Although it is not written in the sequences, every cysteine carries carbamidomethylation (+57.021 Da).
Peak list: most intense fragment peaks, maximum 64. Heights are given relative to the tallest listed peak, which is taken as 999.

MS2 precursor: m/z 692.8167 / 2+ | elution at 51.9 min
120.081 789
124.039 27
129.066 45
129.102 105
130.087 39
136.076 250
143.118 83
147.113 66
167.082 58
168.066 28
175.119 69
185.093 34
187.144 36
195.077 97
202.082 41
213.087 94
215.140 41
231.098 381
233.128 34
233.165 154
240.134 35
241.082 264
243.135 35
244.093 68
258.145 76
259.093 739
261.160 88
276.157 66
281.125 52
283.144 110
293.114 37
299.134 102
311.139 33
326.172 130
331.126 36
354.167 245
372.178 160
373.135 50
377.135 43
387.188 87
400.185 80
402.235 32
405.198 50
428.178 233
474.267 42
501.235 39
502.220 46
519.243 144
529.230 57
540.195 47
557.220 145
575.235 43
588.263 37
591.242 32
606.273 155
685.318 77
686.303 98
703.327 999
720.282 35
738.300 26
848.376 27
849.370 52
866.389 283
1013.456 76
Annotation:
y1	147.113
y2	276.157
y3	405.198
y5	606.273
y6	703.327
y8	1013.456
b2	259.093
b3	372.178
b4	519.243
b7	866.389
y1-H2O	129.102
y1-NH3	130.087
y2-H2O	258.145
y3-H2O	387.188
y5-H2O	588.263
y6-H2O	685.318
y6-NH3	686.303
y7-NH3	849.370
b2-H2O	241.082
b3-H2O	354.167
b4-H2O	501.235
b7-H2O	848.376
a2	231.098
int(PS-H2O)	167.082
int(PS)	185.093
int(SN)	202.082
int(EL-CO)	215.140
int(LF-CO)	233.165
int(EL)	243.135
int(NE)	244.093
int(LF)	261.160
int(PSN-H2O)	281.125
int(FY-CO)	283.144
int(PSN)	299.134
int(FY)	311.139
int(SNE)	331.126
int(NEE)	373.135
int(PSNE)	428.178
int(PSNEE)	557.220
Imm-F	120.081
Imm-Y	136.076
Rank 1: EELFYPSNEEK (prob. 99%)
PTMs: none
Elemental formula: C62H89N13O23
Calculated monoisotopic mass: 1383.6194 Da
Bonds covered: 9 of 10
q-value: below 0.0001
Protein: ATP-dependent RNA helicase RhlB (rhlB, B4F1V3)
Location: 233-243
Taxon: Proteus mirabilis
Precursor neutral mass: 1383.619 Da

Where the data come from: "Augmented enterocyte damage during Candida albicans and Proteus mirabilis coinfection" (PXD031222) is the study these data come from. Species listed for the study: Candida albicans and Proteus mirabilis HI4320. Sample details: strain: HI4320; medium: KBM cell culture medium; treatment: none (unconditioned medium); time: 5 h. Digestion was done with trypsin. The data come from Q Exactive HF.